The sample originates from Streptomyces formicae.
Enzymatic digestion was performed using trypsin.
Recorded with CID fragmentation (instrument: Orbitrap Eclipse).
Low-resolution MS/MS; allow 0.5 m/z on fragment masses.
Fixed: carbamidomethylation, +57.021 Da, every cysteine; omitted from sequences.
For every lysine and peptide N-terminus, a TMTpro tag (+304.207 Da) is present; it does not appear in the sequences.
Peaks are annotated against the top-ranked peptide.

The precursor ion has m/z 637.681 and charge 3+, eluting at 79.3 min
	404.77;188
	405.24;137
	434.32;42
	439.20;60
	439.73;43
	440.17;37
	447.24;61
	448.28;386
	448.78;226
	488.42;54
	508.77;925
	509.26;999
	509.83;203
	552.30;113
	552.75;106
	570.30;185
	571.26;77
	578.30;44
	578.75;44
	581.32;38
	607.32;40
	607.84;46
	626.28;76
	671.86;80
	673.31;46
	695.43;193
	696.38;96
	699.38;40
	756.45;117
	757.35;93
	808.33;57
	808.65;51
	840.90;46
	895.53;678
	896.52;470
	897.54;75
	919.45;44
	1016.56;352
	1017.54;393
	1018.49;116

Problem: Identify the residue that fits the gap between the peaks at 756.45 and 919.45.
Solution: Spacing 163.00 -> tyrosine (Y), residue mass 163.06.

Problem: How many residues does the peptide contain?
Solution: Number of residues: 14.

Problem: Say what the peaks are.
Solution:
y5: 570.30
y6: 699.38
y7: 756.45
y8: 919.45
y9: 1016.56
y9++: 508.77
y10++: 552.75
b2: 581.32
b3: 695.43
b4: 808.65
b4++: 404.77
b5: 895.53
b7++: 578.30
y5 isotope: 571.26
b3 isotope: 696.38
b5 isotope: 896.52

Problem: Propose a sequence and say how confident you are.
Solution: YLNLSPYGEPQLGR
Chance of being right: 99%

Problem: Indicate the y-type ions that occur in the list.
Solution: y5, y6, y7, y8, y9 and y10.

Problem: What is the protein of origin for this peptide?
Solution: Protein containing aminopeptidase domain (KY5_0152c, A0A291Q0F9), residues 349 to 362.